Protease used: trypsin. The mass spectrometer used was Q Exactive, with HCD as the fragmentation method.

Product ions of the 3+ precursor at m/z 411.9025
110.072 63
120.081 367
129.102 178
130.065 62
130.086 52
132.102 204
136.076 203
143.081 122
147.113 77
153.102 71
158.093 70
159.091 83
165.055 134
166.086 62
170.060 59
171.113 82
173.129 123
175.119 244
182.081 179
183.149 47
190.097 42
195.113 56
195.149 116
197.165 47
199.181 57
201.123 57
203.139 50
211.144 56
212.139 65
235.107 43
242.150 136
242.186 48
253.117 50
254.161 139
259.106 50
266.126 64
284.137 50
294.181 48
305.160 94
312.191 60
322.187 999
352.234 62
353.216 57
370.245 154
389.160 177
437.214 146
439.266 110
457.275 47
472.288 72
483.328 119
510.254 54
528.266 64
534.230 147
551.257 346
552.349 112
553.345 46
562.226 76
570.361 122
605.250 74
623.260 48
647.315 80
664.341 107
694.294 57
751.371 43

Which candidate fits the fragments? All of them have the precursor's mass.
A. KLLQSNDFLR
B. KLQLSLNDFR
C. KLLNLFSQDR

KLQLSLNDFR, candidate B.

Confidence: 99%
Peak labels:
| m/z | ion |
|---|---|
| 322.19 | y2 |
| 120.08 | imm. F |
| 551.26 | y4 |
| 175.12 | y1 |
| 370.25 | b3 |
| 534.23 | y4-NH3 |
| 437.21 | y3 |
| 242.15 | int. LQ |
| 173.13 | int. LS-CO |
| 570.36 | b5 |
| 483.33 | b4 |
| 552.35 | b5-H2O |
| 664.34 | y5 |
| 305.16 | y2-NH3 |
| 647.32 | y5-NH3 |
| 158.09 | y1-NH3 |
| 352.23 | b3-H2O |
| 201.12 | int. LS |
| 353.22 | b3-NH3 |
| 242.19 | b2 |
| 751.37 | y6 |